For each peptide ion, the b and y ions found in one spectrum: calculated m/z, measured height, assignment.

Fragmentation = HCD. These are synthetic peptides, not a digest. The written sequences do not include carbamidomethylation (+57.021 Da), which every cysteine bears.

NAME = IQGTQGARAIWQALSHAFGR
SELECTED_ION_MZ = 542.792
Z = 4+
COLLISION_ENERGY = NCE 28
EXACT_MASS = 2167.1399
242.150 <13.1> = b2
294.156 <1.6> = y5(2+)
337.672 <1.4> = y6(2+)
394.214 <1.6> = y7(2+)
429.733 <1.2> = y8(2+)
450.246 <1.9> = y4
547.630 <2.7> = y15(3+)
586.802 <1.7> = y10(2+)
587.305 <3.0> = y5
590.317 <4.3> = y16(3+)
623.999 <3.4> = y17(3+)
643.006 <92.1> = y18(3+)
643.344 <100.0> = y11(2+)
674.337 <7.1> = y6
685.693 <31.0> = y19(3+)
691.370 <1.5> = b13(2+)
756.913 <1.4> = y13(2+)
787.421 <3.4> = y7
858.458 <3.0> = y8
884.971 <1.2> = y16(2+)

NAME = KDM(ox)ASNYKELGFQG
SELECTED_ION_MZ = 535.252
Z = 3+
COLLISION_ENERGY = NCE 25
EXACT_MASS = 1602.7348
204.098 <13.2> = y2
244.129 <3.5> = b2
391.165 <6.9> = b3
462.202 <6.0> = b4
542.242 <7.2> = b9(2+)
549.234 <5.9> = b5
598.784 <18.0> = b10(2+)
627.295 <100.0> = b11(2+)
663.277 <9.4> = b6
700.829 <83.3> = b12(2+)
826.340 <13.2> = b7
954.435 <2.3> = b8

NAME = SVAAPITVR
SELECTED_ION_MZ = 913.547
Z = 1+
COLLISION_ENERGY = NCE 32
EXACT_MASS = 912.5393
175.119 <100.0> = y1
258.145 <44.4> = b3
274.187 <13.6> = y2
329.182 <41.9> = b4
426.235 <27.1> = b5
585.372 <31.0> = y5
656.409 <22.6> = y6

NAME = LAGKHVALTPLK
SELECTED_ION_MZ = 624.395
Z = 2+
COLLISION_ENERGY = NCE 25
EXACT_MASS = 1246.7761
147.113 <26.9> = y1
185.128 <8.9> = b2
242.150 <8.8> = b3
260.197 <6.1> = y2
357.250 <78.6> = y3
370.245 <27.2> = b4
371.247 <2.4> = y7(2+)
439.777 <18.0> = y8(2+)
446.274 <3.4> = b9(2+)
458.297 <27.6> = y4
494.801 <12.7> = b10(2+)
503.824 <6.7> = y9(2+)
507.304 <8.3> = b5
532.335 <66.6> = y10(2+)
551.343 <21.0> = b11(2+)
567.853 <34.7> = y11(2+)
571.381 <9.5> = y5
606.372 <33.8> = b6
642.419 <36.3> = y6
677.409 <9.2> = b7
741.487 <35.4> = y7
790.493 <24.6> = b8
878.546 <100.0> = y8
891.541 <59.9> = b9
988.594 <1.8> = b10
1063.662 <13.3> = y10
1101.678 <22.0> = b11
1134.699 <2.0> = y11

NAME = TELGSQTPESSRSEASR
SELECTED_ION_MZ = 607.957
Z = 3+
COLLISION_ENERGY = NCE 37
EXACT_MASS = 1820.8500
175.119 <8.3> = y1
231.098 <49.5> = b2
262.151 <1.6> = y2
333.188 <7.8> = y3
344.182 <2.2> = b3
396.702 <0.8> = y7(2+)
401.203 <0.6> = b4
440.218 <8.3> = y8(2+)
462.231 <1.1> = y4
504.739 <1.3> = y9(2+)
549.263 <3.8> = y5
553.265 <36.9> = y10(2+)
603.789 <19.1> = y11(2+)
667.818 <12.9> = y12(2+)
711.334 <24.7> = y13(2+)
739.845 <100.0> = y14(2+)
745.342 <0.5> = b14(2+)
792.396 <0.6> = y7
796.387 <68.2> = y15(2+)
860.908 <1.9> = y16(2+)
879.428 <0.9> = y8
1105.523 <2.1> = y10

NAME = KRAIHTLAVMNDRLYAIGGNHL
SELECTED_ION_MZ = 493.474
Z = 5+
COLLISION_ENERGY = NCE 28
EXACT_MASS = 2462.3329
132.102 <5.3> = y1
220.616 <2.2> = y4(2+)
249.127 <8.8> = y5(2+)
269.161 <13.4> = y2
303.695 <5.4> = b5(2+)
305.669 <6.4> = y6(2+)
354.219 <9.3> = b6(2+)
383.204 <5.1> = y3
410.761 <19.9> = b7(2+)
440.225 <11.0> = y4
446.280 <30.8> = b8(2+)
495.814 <27.8> = b9(2+)
497.247 <100.0> = y5
502.949 <14.3> = b13(3+)
540.644 <37.1> = b14(3+)
561.334 <6.0> = b10(2+)
594.998 <45.6> = b15(3+)
606.383 <4.0> = b5
610.331 <8.9> = y6
618.356 <1.6> = b11(2+)
618.677 <51.2> = b16(3+)
671.847 <3.1> = y12(2+)
675.869 <1.0> = b12(2+)
681.368 <1.4> = y7
737.367 <1.0> = y13(2+)
753.920 <2.1> = b13(2+)
810.462 <13.7> = b14(2+)
891.552 <0.9> = b8
891.993 <9.4> = b15(2+)
927.512 <4.6> = b16(2+)

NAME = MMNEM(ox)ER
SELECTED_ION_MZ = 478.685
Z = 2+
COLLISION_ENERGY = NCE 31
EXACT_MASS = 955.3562
175.119 <34.1> = y1
263.088 <5.1> = b2
413.165 <5.8> = y6(2+)
451.197 <5.9> = y3
580.240 <7.5> = y4
694.282 <100.0> = y5
825.323 <43.7> = y6

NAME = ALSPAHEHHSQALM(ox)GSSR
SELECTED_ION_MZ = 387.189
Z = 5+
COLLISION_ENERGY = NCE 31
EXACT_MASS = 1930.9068
175.119 <33.9> = y1
185.128 <19.6> = b2
262.151 <33.6> = y2
272.160 <4.3> = b3
349.183 <15.6> = y3
406.204 <100.0> = y4
498.229 <30.9> = y13(3+)
534.255 <4.5> = b10(2+)
545.259 <25.0> = y10(2+)
553.240 <18.4> = y5
554.258 <4.6> = y15(3+)
598.284 <24.1> = b11(2+)
633.802 <12.8> = b12(2+)
706.352 <4.5> = b7

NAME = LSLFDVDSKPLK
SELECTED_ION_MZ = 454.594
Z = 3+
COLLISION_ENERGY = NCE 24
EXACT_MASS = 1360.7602
147.113 <5.9> = y1
201.123 <42.4> = b2
260.197 <1.1> = y2
286.692 <11.5> = y5(2+)
314.207 <1.1> = b3
344.205 <1.7> = y6(2+)
357.250 <14.4> = y3
393.740 <9.9> = y7(2+)
451.253 <13.7> = y8(2+)
461.276 <1.2> = b4
485.345 <1.6> = y4
524.787 <68.4> = y9(2+)
572.377 <7.6> = y5
576.303 <3.1> = b5
581.329 <74.4> = y10(2+)
624.845 <100.0> = y11(2+)
687.404 <17.9> = y6
786.472 <12.9> = y7
901.499 <26.8> = y8
1048.567 <13.9> = y9
1102.578 <1.3> = b10